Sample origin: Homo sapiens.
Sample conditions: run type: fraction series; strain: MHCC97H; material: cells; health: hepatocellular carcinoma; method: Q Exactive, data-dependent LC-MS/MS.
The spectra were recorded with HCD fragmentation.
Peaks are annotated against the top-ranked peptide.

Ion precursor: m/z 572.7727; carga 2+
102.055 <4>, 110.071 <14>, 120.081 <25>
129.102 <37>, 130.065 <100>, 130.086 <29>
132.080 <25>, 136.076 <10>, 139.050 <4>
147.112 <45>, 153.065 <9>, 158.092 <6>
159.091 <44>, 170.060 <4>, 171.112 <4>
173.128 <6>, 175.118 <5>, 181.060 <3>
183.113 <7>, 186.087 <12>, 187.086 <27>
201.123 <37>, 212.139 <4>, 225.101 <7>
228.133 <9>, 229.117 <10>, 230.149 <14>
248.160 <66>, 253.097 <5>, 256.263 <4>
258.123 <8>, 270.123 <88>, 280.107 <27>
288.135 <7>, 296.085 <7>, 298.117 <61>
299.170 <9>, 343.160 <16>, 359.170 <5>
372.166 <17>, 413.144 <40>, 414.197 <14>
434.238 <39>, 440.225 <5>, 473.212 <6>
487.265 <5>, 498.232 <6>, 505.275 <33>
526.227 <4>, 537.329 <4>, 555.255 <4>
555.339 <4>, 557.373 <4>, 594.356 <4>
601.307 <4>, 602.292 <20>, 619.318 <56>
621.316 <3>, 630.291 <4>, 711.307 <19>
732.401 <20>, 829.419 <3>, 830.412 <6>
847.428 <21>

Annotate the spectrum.
| m/z | ion |
|---|---|
| 147.112 | y1 +K |
| 248.160 | y2 +T |
| 434.238 | y3 +W |
| 505.275 | y4 +A |
| 619.318 | y5 +N |
| 732.401 | y6 +L |
| 847.428 | y7 +D |
| 298.117 | b2 +[Gln->pyro-Glu]-QW |
| 413.144 | b3 +D |
| 526.227 | b4 +L |
| 711.307 | b6 +NA |
| 129.102 | y1-18 |
| 130.086 | y1-17 |
| 230.149 | y2-18 |
| 487.265 | y4-18 |
| 601.307 | y5-18 |
| 602.292 | y5-17 |
| 829.419 | y7-18 |
| 280.107 | b2-18 |
| 270.123 | a2 |
| 498.232 | a4 |
| 158.092 | internal NA-28 |
| 186.087 | internal NA |
| 201.123 | internal DL-28 |
| 228.133 | internal LN |
| 229.117 | internal DL |
| 258.123 | internal AW |
| 288.135 | internal WT |
| 299.170 | internal LNA |
| 343.160 | internal DLN |
| 359.170 | internal AWT |
| 372.166 | internal NAW |
| 414.197 | internal DLNA |
| 473.212 | internal NAWT |
| 159.091 | immonium W |

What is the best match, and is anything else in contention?
[Gln->pyro-Glu]-QWDLNAWTK [99%]